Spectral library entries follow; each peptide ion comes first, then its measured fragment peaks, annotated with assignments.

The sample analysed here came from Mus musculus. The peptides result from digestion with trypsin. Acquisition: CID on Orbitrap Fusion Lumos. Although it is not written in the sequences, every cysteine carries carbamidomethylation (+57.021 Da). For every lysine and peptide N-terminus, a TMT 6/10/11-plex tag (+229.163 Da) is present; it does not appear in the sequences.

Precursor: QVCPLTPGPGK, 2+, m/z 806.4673
230.091 3
329.261 4
330.214 5
358.230 17 b1
376.267 4 y1
429.341 5
457.288 16 b2
489.268 6
526.265 6
530.355 12 y3
560.272 4
587.365 8 y4
589.341 8 a3
617.323 32 b3
659.478 4
663.207 4
663.880 15
675.318 24
684.436 100 y5
685.370 13
693.331 11
714.459 3
740.703 3
742.356 5
749.222 4
752.580 5
753.495 3
760.537 3
765.600 4
766.453 5
770.402 8
771.223 3
774.443 7
778.436 3
779.623 4
783.474 3
784.454 10
785.467 16 y6
786.457 3 y6 iso1
788.533 18
789.611 9
797.621 19
798.559 4
814.600 3
827.459 15 b5
828.364 3
884.531 12
900.472 4
910.503 5 b6-18
928.534 53 b6
929.498 9
977.606 3 y8-18
995.591 38 y8
1082.571 5 b8
1155.655 20 y9
1156.599 4
1236.600 4
1254.687 15 y10
1382.735 4
1453.809 7
1454.793 10
1455.826 7
1456.794 8
1457.760 7
Match probability: 99%